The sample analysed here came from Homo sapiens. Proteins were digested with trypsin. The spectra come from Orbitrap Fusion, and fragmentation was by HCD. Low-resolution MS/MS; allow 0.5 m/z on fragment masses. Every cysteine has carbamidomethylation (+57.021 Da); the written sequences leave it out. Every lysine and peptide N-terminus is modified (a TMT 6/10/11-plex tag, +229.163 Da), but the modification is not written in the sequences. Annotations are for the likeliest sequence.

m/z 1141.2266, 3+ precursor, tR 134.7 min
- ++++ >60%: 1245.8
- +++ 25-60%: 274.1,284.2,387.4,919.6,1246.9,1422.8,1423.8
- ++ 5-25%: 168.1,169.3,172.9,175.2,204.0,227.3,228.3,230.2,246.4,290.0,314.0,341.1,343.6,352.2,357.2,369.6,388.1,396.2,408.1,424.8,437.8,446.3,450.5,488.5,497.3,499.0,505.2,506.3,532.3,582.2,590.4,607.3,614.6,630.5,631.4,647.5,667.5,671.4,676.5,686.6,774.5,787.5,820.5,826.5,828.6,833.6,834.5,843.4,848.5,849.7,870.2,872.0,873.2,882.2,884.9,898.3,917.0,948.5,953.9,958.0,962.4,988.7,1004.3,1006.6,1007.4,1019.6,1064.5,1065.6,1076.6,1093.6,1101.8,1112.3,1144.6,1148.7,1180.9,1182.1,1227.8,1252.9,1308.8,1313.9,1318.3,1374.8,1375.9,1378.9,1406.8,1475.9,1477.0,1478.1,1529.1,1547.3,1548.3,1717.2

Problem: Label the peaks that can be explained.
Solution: 175.2 is y1; 387.4 is y3; 488.5 is b2; 630.5 is b4; 631.4 is b4 iso1; 686.6 is y6; 820.5 is a5; 833.6 is y7; 834.5 is y7 iso1; 848.5 is b5; 873.2 is b16-H2O^2+; 882.2 is b16^2+; 919.6 is b6; 988.7 is b7-H2O; 1006.6 is b7; 1019.6 is y9; 1093.6 is b8; 1148.7 is y10; 1227.8 is y11-H2O; 1245.8 is y11; 1246.9 is y11 iso1; 1308.8 is b11; 1374.8 is y12; 1422.8 is b12; 1423.8 is b12 iso1; 1475.9 is y13; 1477.0 is y13 iso1; 1717.2 is y16

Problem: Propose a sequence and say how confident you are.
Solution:
  EEAAW[+31.9898]ASSSAGNPADGLATEPESVFALDVLR, high

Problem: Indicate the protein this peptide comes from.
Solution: Surfeit locus protein 6 (SURF6, O75683), residues 88 to 118.

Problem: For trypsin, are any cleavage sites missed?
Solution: The peptide contains none.

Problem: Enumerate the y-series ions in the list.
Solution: y1, y3, y6, y7, y9, y10, y11, y12, y13 and y16.

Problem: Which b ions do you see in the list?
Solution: b2, b4, b5, b6, b7, b8, b11, b12 and b16.